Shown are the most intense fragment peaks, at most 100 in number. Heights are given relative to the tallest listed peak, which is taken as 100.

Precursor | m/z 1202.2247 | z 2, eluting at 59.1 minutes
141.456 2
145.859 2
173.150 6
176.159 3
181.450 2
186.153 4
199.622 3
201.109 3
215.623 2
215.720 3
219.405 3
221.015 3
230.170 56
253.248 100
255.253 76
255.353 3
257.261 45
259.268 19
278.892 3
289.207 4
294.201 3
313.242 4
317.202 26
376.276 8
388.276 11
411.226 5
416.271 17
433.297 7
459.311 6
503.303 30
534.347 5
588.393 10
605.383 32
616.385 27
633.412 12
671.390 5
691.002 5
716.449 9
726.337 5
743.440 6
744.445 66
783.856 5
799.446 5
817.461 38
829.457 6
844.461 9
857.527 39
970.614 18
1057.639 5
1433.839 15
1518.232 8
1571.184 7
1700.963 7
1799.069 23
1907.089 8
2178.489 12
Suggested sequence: (tmt)-SVSLQLISATK(tmt)PDATGK(tmt)
Match confidence: 99%
PTMs: a TMT 6/10/11-plex tag on the N-terminus, a TMT 6/10/11-plex tag on K11 and a TMT 6/10/11-plex tag on K17
Elemental formula: C98[13C]12H190N23[15N]3O32
Precursor error: -0.2 ppm
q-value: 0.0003
Measured neutral mass: 2402.435 Da
Order not shown by the fragments: A9-K11, P12-D13
Ion assignments: [(376.276, "y(1)"), (433.297, "y(2)"), (534.347, "y(3)"), (605.383, "y(4)"), (817.461, "y(6)"), (1433.839, "y(10)"), (317.202, "b(1)"), (416.271, "b(2)"), (503.303, "b(3)"), (616.385, "b(4)"), (744.445, "b(5)"), (857.527, "b(6)"), (970.614, "b(7)"), (1057.639, "b(8)"), (1799.069, "b(13)"), (799.446, "y(6)-H2O"), (289.207, "a(1)"), (388.276, "a(2)"), (588.393, "a(4)"), (716.449, "a(5)"), (459.311, "internal TK(tmt)"), (671.390, "internal TK(tmt)PD"), (230.170, "whole tag")]

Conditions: Sample: Lathyrus oleraceus subsp. oleraceus. Experimental condition: material: seed protein isolate. Digested with trypsin. The mass spectrometer used for acquisition was Q Exactive.